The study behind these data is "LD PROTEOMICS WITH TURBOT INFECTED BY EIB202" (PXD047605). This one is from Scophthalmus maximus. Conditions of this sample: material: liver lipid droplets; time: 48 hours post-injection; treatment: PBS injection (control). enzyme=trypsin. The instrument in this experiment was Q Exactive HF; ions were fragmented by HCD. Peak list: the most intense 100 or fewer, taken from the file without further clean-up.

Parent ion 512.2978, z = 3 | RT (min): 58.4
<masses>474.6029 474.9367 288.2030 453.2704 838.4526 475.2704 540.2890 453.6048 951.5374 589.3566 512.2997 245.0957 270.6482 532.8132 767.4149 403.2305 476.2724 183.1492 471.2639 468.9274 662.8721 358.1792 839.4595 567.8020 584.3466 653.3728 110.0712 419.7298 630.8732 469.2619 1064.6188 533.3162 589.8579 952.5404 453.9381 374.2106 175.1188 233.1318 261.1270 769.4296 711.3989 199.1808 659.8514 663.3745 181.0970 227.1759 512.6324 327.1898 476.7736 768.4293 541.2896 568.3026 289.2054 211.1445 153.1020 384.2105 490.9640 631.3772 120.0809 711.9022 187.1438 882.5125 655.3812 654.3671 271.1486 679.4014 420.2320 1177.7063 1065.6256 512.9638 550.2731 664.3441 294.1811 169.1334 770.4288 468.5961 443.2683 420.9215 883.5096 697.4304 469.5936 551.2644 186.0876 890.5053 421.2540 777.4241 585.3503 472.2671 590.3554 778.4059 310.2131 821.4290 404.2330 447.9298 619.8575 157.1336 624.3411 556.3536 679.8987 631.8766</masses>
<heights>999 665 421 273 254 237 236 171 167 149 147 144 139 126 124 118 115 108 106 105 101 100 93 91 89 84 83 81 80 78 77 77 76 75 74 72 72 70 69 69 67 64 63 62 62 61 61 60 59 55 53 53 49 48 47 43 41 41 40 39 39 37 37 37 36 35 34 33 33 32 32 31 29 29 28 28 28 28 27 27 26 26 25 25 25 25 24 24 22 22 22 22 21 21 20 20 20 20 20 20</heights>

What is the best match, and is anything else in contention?
LPM(ox)LLIANLHDIR - 99%

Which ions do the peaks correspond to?
474.6029 y12 3+; 474.9367 y12 3+ M+1; 288.2030 y2; 838.4526 y7; 475.2704 y12 3+ M+2; 540.2890 y4; 951.5374 y8; 589.3566 y10 2+; 512.2997 prec 3+; 245.0957 PM(ox) internal; 270.6482 y4 2+; 532.8132 y9 2+; 767.4149 y6; 403.2305 y3; 183.1492 a2; 471.2639 b4; 662.8721 y11 2+; 358.1792 b3; 839.4595 y7 M+1; 584.3466 b5; 653.3728 y5; 110.0712 imm H; 419.7298 y7 2+; 630.8732 y11-CH4SO 2+; 1064.6188 y9; 533.3162 y9 2+ M+1; 589.8579 y10 2+ M+1; 952.5404 y8 M+1; 374.2106 M(ox)LL internal; 175.1188 y1; 233.1318 M(ox)L-CO internal; 261.1270 M(ox)L internal; 711.3989 y12 2+; 199.1808 LL-CO internal; 663.3745 y11 2+ M+1; 227.1759 LL internal; 512.6324 prec 3+ M+1; 327.1898 y5 2+; 541.2896 y4 M+1; 289.2054 y2 M+1; 211.1445 b2; 384.2105 y6 2+; 490.9640 prec-CH4SO 3+; 631.3772 y11-CH4SO 2+ M+1; 711.9022 y12 2+ M+1; 882.5125 b8; 655.3812 PM(ox)LLIA internal; 271.1486 y4 2+ M+1; 679.4014 y12-CH4SO 2+; 420.2320 y7 2+ M+1; 1177.7063 y10; 1065.6256 y9 M+1; 512.9638 prec 3+ M+2; 294.1811 b3-CH4SO; 443.2683 a4; 883.5096 b8 M+1; 697.4304 b6; 186.0876 AN internal; 585.3503 b5 M+1; 472.2671 b4 M+1; 590.3554 y10 2+ M+2; 821.4290 y7-NH3; 404.2330 y3 M+1; 624.3411 b11 2+; 556.3536 a5; 679.8987 y12-CH4SO 2+ M+1; 631.8766 y11-CH4SO 2+ M+2